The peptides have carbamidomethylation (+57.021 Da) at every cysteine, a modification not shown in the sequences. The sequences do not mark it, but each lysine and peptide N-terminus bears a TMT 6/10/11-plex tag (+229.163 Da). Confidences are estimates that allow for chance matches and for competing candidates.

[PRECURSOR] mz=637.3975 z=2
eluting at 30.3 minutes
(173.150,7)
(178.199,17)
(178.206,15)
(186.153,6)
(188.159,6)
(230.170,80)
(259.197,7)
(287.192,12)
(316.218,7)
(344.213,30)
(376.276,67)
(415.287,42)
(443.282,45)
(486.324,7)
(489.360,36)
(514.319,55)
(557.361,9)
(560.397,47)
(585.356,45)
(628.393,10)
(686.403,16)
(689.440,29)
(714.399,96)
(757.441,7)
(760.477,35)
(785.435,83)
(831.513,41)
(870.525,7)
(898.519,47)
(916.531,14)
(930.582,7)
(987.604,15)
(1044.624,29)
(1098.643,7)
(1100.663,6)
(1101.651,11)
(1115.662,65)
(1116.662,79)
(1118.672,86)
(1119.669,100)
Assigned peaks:
cleaved tag	230.17
a_1	259.20
b_1	287.19
a_2	316.22
b_2	344.21
y_1	376.28
a_3	415.29
b_3	443.28
a_4	486.32
y_2	489.36
b_4	514.32
a_5	557.36
y_3	560.40
b_5	585.36
precursor-H2O++	628.39
a_6	686.40
y_4	689.44
b_6	714.40
a_7	757.44
y_5	760.48
b_7	785.44
y_6	831.51
a_8	870.53
b_8	898.52
y_7	930.58
y_8	987.60
Assignment: GGVAAEALK (prob. 0.99)
Elemental formula: C51[13C]8H102N12[15N]2O16 | Theoretical neutral mass: 1272.7807 Da | Explained intensity: 66% | Organism: Mus musculus | Neutral mass: 1272.780 Da | Residues whose order the peaks leave open: none

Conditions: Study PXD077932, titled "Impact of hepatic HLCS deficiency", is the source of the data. The specimen is from Mus musculus. Recorded for this sample: run type: fraction series; material: liver; genotype: Hlcs floxed; time: 24 h fasted; tmt mix: eGFP-injected control and iCre-injected Hlcs liver knockout; fraction: 2. Protease for the digest: trypsin. Spectra were recorded on Orbitrap Fusion Lumos using HCD fragmentation.